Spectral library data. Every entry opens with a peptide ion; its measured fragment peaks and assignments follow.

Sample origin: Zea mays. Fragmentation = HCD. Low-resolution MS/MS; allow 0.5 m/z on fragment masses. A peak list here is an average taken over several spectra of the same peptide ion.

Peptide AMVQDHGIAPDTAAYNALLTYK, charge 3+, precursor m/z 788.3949
129.23	372	y1-H2O
135.98	471	imm(Y)
147.13	239	y1
159.09	134	?
173.19	133	?
175.10	248	a2
187.23	141	?
201.24	147	?
203.15	154	b2
213.18	282	?
216.24	182	?
244.19	133	?
272.29	116	?
296.17	327	?
299.15	178	?
310.23	244	y2
314.16	237	?
349.27	155	?
357.25	131	?
367.24	176	?
385.30	195	?
411.25	346	y3
412.41	207	?
524.39	322	y4
544.49	115	?
604.54	115	?
619.01	160	b12++
622.35	140	?
631.34	114	?
637.48	184	y5
645.49	163	b13-H2O++ or y18+++
650.43	133	?
654.48	136	b13++
661.46	127	?
682.46	154	b6
708.53	231	y6
721.48	190	?
724.43	131	?
739.39	328	b7
740.37	137	b7 M+1
773.52	142	?
774.60	127	?
804.48	114	?
805.58	123	?
822.57	457	y7
823.59	112	y7 M+1
824.51	230	a8
833.24	144	?
834.43	116	?
852.50	544	b8
853.55	162	b8 M+1
899.53	128	?
923.52	999	b9
924.52	336	b9 M+1
946.59	150	?
985.64	534	y8
986.57	188	y8 M+1
1017.70	195	?
1056.68	381	y9
1057.69	170	y9 M+1
1127.70	185	y10
1135.62	174	b11
1146.69	211	y21++
1259.77	125	?
P(correct): 0.99